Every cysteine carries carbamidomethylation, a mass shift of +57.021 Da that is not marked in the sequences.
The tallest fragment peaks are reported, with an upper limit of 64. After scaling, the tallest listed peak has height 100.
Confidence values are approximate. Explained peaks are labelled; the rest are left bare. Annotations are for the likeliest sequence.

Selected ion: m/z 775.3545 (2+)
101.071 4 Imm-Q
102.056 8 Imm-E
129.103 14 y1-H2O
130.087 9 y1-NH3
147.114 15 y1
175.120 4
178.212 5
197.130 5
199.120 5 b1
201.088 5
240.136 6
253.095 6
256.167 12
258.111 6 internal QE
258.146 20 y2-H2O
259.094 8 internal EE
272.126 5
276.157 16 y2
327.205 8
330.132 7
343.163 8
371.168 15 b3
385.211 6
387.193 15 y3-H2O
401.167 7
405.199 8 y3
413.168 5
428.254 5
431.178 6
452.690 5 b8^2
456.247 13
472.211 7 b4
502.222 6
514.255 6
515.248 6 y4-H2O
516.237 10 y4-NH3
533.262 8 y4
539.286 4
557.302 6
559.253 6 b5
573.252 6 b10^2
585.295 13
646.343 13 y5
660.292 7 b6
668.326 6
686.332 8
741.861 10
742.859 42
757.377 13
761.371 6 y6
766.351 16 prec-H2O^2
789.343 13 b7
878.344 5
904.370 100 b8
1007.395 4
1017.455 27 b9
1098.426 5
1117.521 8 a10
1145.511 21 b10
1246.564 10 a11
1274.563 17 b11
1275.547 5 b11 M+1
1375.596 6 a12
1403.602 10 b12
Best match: (+42.01)-RGDTSTEDIQEEK
Confidence in the match: 80%
Not ruled out: none of these (prob. 20%)

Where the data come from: Sample details: run type: standard; material: synthetic tryptic peptide pool. For these measurements the instrument was Orbitrap Fusion ETD and fragmentation was done by HCD. Origin: chemical peptide synthesis.